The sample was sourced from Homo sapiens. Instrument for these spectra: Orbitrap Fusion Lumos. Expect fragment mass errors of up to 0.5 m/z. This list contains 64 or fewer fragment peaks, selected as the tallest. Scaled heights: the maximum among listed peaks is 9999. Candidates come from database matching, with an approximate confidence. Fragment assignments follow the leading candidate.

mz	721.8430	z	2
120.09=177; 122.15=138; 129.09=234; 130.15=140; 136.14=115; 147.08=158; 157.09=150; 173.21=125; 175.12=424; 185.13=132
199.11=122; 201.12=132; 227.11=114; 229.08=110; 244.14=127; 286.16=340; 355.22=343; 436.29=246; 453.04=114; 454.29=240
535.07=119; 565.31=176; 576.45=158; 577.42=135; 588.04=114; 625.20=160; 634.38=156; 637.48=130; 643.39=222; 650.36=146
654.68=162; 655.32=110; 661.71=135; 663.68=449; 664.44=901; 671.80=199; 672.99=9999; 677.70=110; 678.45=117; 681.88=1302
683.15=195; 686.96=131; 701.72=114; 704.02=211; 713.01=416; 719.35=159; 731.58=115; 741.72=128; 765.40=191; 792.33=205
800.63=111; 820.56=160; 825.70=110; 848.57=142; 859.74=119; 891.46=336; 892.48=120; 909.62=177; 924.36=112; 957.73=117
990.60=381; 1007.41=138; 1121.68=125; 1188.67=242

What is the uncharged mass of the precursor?
1441.671 Da, found by subtracting 1.00728 from the m/z and multiplying the difference by 2.

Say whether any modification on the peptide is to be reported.
Yes. Reportable: phosphorylation on S3.

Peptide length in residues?
It has 11 residues.

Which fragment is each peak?
- 175.12: y1
- 436.29: y3
- 792.33: y6
- 891.46: y7
- 990.60: y8
- 286.16: b2
- 1188.67: y10-H3PO4
- 355.22: b3-H3PO4
- 454.29: b4-H3PO4
- 129.09: a1
- 672.99: precursor-H3PO4(2+)
- 713.01: precursor-H2O(2+)
- 892.48: y7 iso1

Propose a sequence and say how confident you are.
RES[Phospho]VVNLENFR
Est. probability: 0.99

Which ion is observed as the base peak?
m/z 672.99, ion precursor-H3PO4(2+), the whole peptide after loss of phosphoric acid.

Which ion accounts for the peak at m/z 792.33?
That peak, m/z 792.33, is y6: the last 6 residues (NLENFR), charge 1+.

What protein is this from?
Death-associated protein kinase 2 (DAPK2, Q9UIK4), residues 297 to 307.